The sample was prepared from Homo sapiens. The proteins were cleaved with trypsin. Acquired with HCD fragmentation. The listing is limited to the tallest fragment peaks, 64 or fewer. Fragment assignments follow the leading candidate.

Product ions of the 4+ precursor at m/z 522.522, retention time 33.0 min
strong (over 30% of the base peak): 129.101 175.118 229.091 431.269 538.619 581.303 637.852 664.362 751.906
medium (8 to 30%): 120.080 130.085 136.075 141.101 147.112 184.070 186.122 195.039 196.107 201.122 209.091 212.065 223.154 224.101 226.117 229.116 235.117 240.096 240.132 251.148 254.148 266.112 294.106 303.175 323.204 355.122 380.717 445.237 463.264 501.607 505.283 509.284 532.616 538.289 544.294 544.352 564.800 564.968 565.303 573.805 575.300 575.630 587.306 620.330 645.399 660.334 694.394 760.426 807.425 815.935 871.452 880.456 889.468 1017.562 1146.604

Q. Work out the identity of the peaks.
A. 175.12 = y1, 201.12 = int(VE-CO), 212.07 = b2-NH3, 229.09 = b2, 229.12 = int(VE), 254.15 = y6+++, 303.18 = y2, 323.20 = y5++, 380.72 = y6++, 431.27 = y3, 445.24 = y7++, 463.26 = y11+++, 501.61 = y12+++, 509.28 = y8++, 544.29 = y13+++, 544.35 = y4, 564.80 = y9-H2O++, 565.30 = y9-H2O++ isotope, 573.81 = y9++, 587.31 = y14+++, 620.33 = y15+++, 637.85 = y10++, 645.40 = y5, 694.39 = y11++, 751.91 = y12++, 760.43 = y6, 807.43 = y13-NH3++, 815.94 = y13++, 871.45 = y7-H2O, 880.46 = y14++, 889.47 = y7, 1017.56 = y8, 1146.60 = y9

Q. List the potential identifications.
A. NNVEQDLKEKEDTIKQR, probability 99%

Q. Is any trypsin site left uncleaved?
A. Cleavage was missed after K8, K10 and K15, for a total of 3.

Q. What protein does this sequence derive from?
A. Epidermal growth factor receptor substrate 15 (EPS15, P42566), residues 350 to 366.